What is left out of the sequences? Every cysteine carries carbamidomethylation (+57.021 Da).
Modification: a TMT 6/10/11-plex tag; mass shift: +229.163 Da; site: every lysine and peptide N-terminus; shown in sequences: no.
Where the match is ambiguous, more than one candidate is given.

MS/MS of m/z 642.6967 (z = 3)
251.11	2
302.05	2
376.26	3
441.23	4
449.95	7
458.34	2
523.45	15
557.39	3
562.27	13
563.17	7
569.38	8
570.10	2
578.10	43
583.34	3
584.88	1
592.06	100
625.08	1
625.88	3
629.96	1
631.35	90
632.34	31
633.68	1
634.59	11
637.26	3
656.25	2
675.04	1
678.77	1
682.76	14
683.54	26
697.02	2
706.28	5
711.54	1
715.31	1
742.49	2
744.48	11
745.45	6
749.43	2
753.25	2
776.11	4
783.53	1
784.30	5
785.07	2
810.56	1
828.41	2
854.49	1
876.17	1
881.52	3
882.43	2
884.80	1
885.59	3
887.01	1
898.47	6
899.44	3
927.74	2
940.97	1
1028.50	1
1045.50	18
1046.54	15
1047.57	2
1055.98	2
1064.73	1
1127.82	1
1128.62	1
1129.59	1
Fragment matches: 376.26 (y(1) +K); 562.27 (y(2) +W); 631.35 (y(3) +S[Dehydrated]); 744.48 (y(4) +I); 881.52 (y(5) +H); 557.39 (b(3) +NVN); 656.25 (b(4) +V); 784.30 (b(5) +Q); 898.47 (b(6) +N); 449.95 (b(6)²⁺); 1045.50 (b(7) +F); 523.45 (b(7)²⁺); 592.06 (b(8)²⁺ +H); 682.76 (b(10)²⁺ +IS[Dehydrated]); 776.11 (b(11)²⁺ +W); 632.34 (y(3) isotope); 745.45 (y(4) isotope); 899.44 (b(6) isotope); 1046.54 (b(7) isotope)
Top hit: NVNVQNFHIS[Dehydrated]WK
Confidence: probable, 90%
Elemental formula: C84[13C]8H138N22[15N]2O21; Calculated monoisotopic mass: 1925.0677 Da; Precursor error: +0.3 ppm; Explained intensity: 67%; Backbone bonds with an ion: 9 of 11

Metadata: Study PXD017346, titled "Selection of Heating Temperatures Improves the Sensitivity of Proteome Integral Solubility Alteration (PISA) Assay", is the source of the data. This one is from Homo sapiens. Lysates reduced (TCEP), alkylated (iodoacetamide), SP3 on-bead Lys-C/trypsin digestion, TMT labelling, pooling, high-pH reversed-phase fractionation into 24 fractions; LC-MS/MS with FAIMS on Orbitrap Fusion. Conditions of this sample: material: cell line lysate. The peptides come from proteins digested with trypsin. MS instrument: Orbitrap Fusion | fragmentation: CID. Fragment masses are of low resolution, good to about 0.5 m/z.